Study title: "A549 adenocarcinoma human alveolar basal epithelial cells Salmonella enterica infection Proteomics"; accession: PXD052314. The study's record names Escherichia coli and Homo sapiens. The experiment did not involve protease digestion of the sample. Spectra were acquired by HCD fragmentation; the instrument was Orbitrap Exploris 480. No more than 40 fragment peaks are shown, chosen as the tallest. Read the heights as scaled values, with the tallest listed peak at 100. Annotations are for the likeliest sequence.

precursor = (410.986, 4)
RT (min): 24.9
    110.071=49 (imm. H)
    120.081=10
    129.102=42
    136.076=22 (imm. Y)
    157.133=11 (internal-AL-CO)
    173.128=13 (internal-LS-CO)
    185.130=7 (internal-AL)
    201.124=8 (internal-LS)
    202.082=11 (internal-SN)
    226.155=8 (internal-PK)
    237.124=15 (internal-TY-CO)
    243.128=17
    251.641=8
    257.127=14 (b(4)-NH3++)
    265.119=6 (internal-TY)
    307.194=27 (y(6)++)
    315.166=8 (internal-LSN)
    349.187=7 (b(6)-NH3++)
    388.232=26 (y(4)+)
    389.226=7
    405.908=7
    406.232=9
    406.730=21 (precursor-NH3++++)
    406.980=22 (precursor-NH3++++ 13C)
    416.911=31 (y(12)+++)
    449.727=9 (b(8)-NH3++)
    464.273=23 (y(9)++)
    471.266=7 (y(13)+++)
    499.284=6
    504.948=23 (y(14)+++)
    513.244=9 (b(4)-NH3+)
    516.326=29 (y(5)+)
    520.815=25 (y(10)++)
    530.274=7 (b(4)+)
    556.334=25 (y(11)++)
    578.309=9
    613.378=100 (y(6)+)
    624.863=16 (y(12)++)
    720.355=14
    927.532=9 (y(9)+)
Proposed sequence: KTYHALSNLPKARAA
Confidence in the match: near certain
Modified residues: none; Theoretical neutral mass: 1639.9158 Da; Matched intensity: 82%; Backbone bonds with an ion: 9 of 14; Protein match: 26S proteasome non-ATPase regulatory subunit 11 (PSMD11, O00231); Residues the ladder does not order: S7-L9, A12-A15